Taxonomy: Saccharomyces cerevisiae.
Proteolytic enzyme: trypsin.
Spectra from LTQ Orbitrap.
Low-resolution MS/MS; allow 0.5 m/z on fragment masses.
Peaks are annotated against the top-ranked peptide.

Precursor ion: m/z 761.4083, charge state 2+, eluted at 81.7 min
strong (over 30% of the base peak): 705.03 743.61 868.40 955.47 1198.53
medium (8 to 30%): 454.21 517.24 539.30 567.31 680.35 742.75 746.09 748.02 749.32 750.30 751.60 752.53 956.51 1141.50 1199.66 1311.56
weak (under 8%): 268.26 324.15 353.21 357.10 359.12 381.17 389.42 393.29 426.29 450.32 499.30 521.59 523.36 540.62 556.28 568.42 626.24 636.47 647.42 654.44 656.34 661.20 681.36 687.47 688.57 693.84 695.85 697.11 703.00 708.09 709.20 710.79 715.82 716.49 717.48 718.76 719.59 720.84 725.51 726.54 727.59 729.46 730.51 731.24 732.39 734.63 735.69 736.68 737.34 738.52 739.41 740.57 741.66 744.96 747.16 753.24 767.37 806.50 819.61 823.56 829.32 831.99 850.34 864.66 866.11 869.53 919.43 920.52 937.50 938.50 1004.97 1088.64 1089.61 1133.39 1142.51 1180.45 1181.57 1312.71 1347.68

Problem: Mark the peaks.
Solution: y4 517.24, y5 680.35, y6 767.37, y7 868.40, y8 955.47, y9 1141.50, y10 1198.53, y11 1311.56, y12^2+ 705.03, b3 324.15, b4 381.17, b5 567.31, b6 654.44, b12 1347.68, y4-H2O 499.30, y6-H2O 749.32, y7-H2O 850.34, y8-H2O 937.50, y10-H2O 1180.45, b7-H2O 737.34, a4 353.21, a5 539.30, prec-H2O^2+ 752.53, b5 13C 568.42, y5 13C 681.36, y7 13C 869.53, y8 13C 956.51, y9 13C 1142.51, y10 13C 1199.66, y11 13C 1312.71

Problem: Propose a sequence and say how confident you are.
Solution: LPIGWSTSYQTLR (99%)

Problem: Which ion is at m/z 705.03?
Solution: The ion at m/z 705.03 is y12^2+, corresponding to the last 12 residues (PIGWSTSYQTLR), charge 2+.